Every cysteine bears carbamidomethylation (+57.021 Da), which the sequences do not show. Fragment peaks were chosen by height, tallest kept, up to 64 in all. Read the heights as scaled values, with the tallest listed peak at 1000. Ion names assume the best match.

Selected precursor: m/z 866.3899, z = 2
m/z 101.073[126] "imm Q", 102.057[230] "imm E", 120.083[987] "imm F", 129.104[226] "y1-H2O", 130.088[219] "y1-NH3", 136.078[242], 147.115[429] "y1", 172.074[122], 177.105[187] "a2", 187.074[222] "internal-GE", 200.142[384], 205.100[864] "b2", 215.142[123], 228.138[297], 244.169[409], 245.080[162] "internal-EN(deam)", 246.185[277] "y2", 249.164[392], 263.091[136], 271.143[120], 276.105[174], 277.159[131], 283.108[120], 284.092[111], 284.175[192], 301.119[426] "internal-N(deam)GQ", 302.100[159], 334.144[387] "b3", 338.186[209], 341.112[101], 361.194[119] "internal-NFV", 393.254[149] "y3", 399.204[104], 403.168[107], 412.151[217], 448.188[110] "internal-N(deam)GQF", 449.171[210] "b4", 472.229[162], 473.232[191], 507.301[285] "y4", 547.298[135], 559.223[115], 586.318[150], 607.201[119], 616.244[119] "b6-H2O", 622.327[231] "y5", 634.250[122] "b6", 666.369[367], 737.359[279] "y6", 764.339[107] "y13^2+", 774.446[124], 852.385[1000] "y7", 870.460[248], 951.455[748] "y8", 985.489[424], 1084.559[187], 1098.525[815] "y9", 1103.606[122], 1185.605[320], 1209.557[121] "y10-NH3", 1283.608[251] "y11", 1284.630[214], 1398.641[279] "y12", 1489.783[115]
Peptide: FGEN(deam)GQFVDDDNFVK
P(correct): 99%
Molecular formula: C77H106N18O28 | Mass error: +13.2 ppm | Intensity explained: 59% | Backbone bonds with an ion: 12 of 14 | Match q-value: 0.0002 | Protein: Class I SAM-dependent rRNA methyltransferase (rlmI, A0A1D2K448) | Residues: 155-169 | Species: Brochothrix thermosphacta | Order not shown by the fragments: F1-G2, G5-Q6

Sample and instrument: Conditions of this sample: material: bacterial cells; medium: meat simulation medium; time: exponential growth phase. Enzyme used for proteolysis: trypsin. Spectra from Q Exactive HF-X, fragmentation method HCD.